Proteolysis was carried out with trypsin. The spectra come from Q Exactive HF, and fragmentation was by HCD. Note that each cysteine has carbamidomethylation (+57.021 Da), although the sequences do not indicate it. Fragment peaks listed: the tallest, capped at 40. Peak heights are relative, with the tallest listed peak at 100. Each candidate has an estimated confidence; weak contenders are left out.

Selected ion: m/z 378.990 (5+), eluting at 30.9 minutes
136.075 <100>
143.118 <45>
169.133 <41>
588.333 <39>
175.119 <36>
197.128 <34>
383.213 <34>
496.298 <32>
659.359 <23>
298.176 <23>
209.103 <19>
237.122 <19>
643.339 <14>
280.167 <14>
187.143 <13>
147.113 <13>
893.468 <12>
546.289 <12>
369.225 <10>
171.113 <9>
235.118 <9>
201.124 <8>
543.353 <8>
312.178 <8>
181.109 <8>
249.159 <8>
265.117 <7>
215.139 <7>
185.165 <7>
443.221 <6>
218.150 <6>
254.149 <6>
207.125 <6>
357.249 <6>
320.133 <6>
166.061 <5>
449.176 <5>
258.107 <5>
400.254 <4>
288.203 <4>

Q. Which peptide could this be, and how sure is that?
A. PVTYEEAHAPHYIAHR
Est. probability: 0.99
Close rivals: none

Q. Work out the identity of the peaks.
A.
136.075,immonium Y
169.133,a2
175.119,y1
181.109,int AH-CO
197.128,b2
201.124,int VT
207.125,int PH-CO
209.103,int AH
235.118,int PH
237.122,int TY-CO
265.117,int TY
280.167,b3-H2O
298.176,b3
312.178,y2
383.213,y3
496.298,y4
659.359,y5
893.468,y7